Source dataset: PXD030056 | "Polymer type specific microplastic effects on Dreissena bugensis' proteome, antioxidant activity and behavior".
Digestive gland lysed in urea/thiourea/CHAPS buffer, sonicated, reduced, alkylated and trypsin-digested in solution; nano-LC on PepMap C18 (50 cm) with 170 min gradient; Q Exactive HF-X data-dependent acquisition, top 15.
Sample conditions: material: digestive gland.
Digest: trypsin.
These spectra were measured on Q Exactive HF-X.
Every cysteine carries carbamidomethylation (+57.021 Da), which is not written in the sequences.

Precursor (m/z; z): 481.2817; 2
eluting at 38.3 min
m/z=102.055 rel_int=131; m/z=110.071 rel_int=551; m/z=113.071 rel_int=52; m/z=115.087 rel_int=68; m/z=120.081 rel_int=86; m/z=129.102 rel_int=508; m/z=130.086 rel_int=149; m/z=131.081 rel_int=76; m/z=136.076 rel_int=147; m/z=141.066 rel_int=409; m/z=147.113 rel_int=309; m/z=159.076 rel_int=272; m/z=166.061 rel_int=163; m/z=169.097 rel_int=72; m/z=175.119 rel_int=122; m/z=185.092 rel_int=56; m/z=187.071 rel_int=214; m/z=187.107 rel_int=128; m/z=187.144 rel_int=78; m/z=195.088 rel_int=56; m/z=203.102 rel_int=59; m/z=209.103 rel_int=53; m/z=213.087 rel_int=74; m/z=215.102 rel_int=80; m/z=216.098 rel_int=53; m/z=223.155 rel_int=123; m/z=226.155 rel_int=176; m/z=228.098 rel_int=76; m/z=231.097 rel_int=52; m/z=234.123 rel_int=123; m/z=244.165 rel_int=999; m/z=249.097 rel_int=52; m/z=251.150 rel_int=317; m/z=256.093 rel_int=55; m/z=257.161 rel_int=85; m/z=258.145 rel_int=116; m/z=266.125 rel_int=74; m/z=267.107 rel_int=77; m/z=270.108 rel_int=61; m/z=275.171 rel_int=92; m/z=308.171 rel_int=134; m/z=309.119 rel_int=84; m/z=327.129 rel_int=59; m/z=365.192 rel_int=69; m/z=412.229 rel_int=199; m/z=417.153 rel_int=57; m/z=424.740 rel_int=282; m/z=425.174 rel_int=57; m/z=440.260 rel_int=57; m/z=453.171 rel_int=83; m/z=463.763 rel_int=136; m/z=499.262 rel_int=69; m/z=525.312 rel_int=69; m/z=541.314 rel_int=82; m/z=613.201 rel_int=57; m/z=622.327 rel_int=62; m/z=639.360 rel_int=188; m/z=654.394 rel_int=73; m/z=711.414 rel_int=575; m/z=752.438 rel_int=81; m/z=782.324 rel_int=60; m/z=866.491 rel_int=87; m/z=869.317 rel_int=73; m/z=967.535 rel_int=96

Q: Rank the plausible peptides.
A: LHGITPARP, almost certain, 99%

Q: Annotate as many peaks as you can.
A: 110.071 = Imm-H, 223.155 = a2, 251.150 = b2, 308.171 = b3, 424.740 = y8++, 440.260 = y4, 541.314 = y5, 654.394 = y6, 711.414 = y7